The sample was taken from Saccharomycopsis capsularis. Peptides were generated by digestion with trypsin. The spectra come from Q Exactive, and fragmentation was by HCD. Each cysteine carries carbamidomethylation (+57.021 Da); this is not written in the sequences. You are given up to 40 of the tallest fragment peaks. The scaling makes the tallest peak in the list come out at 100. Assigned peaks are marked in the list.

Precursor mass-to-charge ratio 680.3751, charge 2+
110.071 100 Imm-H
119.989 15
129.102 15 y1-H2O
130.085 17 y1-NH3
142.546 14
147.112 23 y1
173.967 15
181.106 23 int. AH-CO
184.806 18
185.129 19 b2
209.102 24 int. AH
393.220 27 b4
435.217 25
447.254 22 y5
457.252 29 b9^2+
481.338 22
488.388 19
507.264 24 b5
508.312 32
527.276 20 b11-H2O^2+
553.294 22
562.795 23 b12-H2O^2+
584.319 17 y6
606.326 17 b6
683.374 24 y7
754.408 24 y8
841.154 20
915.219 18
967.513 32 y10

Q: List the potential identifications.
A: ALAHNVAVHASAAK
Posterior probability: 99%
Could also be: none in contention

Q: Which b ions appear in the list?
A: b2, b4, b5, b6 and b9.

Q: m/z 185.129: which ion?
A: mz=185.129; ion=b2; description=the first 2 residues (AL), charge 1+

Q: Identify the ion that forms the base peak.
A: Ion Imm-H is the peak at m/z 110.071: the immonium ion of histidine.